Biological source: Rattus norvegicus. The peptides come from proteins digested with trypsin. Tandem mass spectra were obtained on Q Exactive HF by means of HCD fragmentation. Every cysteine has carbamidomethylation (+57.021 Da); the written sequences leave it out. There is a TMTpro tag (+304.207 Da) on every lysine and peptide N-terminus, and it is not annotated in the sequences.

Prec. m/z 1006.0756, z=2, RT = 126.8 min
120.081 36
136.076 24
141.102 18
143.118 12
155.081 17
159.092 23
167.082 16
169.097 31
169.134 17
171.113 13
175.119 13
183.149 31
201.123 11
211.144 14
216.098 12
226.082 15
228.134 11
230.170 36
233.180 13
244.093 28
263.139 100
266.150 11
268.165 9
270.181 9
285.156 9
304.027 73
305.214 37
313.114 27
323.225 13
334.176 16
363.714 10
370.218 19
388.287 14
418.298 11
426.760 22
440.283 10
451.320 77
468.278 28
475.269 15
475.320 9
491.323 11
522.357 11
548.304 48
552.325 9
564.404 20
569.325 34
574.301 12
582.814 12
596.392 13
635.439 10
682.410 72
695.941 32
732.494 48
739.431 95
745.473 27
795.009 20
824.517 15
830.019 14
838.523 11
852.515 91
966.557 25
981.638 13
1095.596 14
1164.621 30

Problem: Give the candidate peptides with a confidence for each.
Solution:
1. YTIGLNESLLGIVAPF: 99%

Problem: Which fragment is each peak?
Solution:
120.08: imm F
136.08: imm Y
263.14: y2
268.17: internal-VAP
270.18: internal-GIV
285.16: internal-GLN
305.21: intact tag
334.18: y3
440.28: a1
468.28: b1
569.33: b2
682.41: b3
739.43: b4
824.52: a5
852.52: b5
966.56: b6
1095.60: b7
1164.62: b8-H2O

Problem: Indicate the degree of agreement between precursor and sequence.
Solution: The theoretical value, m/z 1006.0754, yields a relative error of +0.2 ppm.

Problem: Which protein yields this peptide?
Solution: Enoyl-CoA delta isomerase 1, mitochondrial (Eci1, P23965), residues 159 to 174; the same sequence is also encoded elsewhere (other genes: 1).